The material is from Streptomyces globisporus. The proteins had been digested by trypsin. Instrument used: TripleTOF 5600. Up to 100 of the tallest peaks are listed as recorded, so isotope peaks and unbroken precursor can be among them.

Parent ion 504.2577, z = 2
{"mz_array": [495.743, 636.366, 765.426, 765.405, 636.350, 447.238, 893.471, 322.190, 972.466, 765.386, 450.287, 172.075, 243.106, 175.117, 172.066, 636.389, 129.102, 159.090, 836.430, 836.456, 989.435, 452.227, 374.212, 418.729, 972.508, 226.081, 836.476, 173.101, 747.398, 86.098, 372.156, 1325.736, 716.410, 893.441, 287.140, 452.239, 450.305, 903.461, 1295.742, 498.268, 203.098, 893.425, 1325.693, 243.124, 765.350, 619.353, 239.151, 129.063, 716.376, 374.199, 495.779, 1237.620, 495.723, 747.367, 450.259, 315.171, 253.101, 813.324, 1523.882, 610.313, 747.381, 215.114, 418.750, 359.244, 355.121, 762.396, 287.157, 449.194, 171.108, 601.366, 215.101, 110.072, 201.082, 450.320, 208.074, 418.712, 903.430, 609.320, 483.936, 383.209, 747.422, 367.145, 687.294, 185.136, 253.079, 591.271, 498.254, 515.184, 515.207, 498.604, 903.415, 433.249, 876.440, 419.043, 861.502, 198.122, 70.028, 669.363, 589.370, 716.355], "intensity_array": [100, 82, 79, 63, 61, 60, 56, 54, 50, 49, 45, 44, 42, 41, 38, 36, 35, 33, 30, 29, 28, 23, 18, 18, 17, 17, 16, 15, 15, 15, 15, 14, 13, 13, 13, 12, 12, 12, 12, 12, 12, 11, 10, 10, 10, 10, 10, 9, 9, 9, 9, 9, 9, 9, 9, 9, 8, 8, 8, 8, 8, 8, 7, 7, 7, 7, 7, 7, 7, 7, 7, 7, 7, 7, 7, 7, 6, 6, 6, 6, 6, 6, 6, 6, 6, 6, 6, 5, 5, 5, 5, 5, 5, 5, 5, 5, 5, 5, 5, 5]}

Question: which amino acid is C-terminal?
Arginine, symbol R.

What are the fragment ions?
495.743 = p-NH3++, 636.366 = y4, 765.405 = y5, 447.238 = y7++, 893.471 = y7, 322.190 = y2, 450.287 = y3, 172.075 = b2, 243.106 = b3, 175.117 = y1, 159.090 = immonium W, 836.456 = y6, 418.729 = y6++, 226.081 = b3-NH3, 747.398 = y5-H2O, 372.156 = b4, 374.199 = y5-H2O++, 215.114 = a3, 355.121 = b4-NH3, 383.209 = y5++, 876.440 = y7-NH3

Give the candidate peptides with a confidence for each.
#1 NGAEWKFR: confident, 99%

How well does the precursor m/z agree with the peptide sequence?
Compared with the calculated m/z (504.2565), the error amounts to +2.4 ppm.

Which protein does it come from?
Tellurium resistance protein TerD (D3105_07505, A0A2U8NQP7), residues 163 to 170; the same sequence is also encoded elsewhere (other genes: 4).